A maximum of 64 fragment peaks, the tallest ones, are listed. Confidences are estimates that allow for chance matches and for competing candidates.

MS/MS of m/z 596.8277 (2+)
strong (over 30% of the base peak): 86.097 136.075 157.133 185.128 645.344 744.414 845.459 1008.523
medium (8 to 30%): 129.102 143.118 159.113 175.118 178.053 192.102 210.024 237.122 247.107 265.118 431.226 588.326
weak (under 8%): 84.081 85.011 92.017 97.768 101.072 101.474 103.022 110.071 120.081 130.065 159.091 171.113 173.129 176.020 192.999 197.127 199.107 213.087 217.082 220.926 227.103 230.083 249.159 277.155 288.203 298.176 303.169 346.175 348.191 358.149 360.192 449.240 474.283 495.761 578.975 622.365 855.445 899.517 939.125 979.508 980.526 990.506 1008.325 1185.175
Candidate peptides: {"AIYTVGNWIR": 0.99}
Elemental formula: C56H85N15O14; Mass error: +0.7 ppm; Explained intensity: 76%; Neutral mass: 1191.641 Da; Residues the ladder does not order: A1-I2
Ions assigned:
86.097,Imm-L/I
136.075,Imm-Y
157.133,a2
159.091,Imm-W
175.118,y1
185.128,b2
237.122,internal YT-CO
247.107,internal YT-H2O
249.159,internal IY-CO
265.118,internal YT
277.155,internal IY
288.203,y2
348.191,b3
358.149,internal GNW
431.226,b4-H2O
449.240,b4
474.283,y3
495.761,y8-H2O++
588.326,y4
645.344,y5
744.414,y6
845.459,y7
990.506,y8-H2O
1008.523,y8

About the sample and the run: Origin (species): Arabidopsis thaliana. Experimental condition: material: flowers, immunoprecipitated. Digestion of the proteins employed trypsin. These spectra were measured on Q Exactive.